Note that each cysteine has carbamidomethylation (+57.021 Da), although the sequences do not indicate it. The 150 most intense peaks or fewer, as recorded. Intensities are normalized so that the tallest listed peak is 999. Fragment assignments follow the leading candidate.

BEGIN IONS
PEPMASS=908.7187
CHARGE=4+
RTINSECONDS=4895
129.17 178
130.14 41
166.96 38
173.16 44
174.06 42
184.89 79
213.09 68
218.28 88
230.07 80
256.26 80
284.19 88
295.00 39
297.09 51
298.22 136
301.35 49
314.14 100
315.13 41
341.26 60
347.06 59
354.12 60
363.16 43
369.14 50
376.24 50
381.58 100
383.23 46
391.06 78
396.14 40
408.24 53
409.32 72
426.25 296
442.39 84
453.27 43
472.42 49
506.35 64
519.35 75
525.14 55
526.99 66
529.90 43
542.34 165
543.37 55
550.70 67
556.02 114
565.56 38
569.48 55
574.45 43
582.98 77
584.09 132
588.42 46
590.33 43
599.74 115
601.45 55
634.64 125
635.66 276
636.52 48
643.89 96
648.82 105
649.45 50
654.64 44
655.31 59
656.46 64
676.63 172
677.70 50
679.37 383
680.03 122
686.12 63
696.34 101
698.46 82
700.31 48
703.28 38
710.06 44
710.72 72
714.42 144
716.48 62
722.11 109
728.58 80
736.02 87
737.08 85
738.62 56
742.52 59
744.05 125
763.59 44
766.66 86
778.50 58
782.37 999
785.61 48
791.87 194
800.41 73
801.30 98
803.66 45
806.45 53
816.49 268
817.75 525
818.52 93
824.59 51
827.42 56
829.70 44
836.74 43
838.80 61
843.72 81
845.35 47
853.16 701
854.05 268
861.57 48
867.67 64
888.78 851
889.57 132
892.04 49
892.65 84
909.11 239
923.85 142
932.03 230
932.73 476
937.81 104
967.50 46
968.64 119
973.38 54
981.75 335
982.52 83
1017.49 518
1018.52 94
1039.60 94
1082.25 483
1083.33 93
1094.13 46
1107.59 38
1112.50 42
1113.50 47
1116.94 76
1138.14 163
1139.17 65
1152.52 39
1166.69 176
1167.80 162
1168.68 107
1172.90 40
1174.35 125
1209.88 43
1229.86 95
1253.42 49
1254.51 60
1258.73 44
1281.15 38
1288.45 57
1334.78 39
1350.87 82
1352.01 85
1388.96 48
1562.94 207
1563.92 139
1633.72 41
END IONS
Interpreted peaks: 129.17 is y1-H2O, 173.16 is b2, 218.28 is y2, 442.39 is y4-H2O, 519.35 is b5, 584.09 is y11++, 643.89 is b14++, 676.63 is y6, 677.70 is y6 M+1, 679.37 is b15++, 736.02 is b16++, 782.37 is y15++, 816.49 is b8, 817.75 is y16++, 853.16 is y17++, 888.78 is y18++, 932.03 is y19++, 967.50 is y8, 981.75 is y20++, 1017.49 is y21++, 1039.60 is b11-H2O, 1138.14 is y23++, 1166.69 is y11, 1167.80 is y11 M+1, 1288.45 is y27++, 1350.87 is y13, 1562.94 is y15, 1563.92 is y15 M+1
Top candidate: TAAFKPAEPGSASAAIEAVSAAAPDALGAAYKSEEIAK - firm
Theoretical neutral mass: 3630.8417 Da
Precursor mass error: +1.1 ppm
Intensity explained: 41%
Cleavages seen: 19 of 37
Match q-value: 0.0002
Precursor neutral mass: 3630.846 Da
Residues whose order the peaks leave open: T1-A2, A3-K5, P6-E8, P9-S11, A12-A14, P24-D25, A26-L27, G28-A30, Y31-K32, S33-I36, A37-K38

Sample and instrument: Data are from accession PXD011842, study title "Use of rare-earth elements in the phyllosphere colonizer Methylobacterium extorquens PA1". The analysed material came from Methylorubrum extorquens PA1. The sample: strain: PA1; material: bacterial cells. Enzyme used for proteolysis: trypsin. These are HCD spectra acquired on Orbitrap Fusion. The fragment scans are low resolution (about ±0.5 m/z).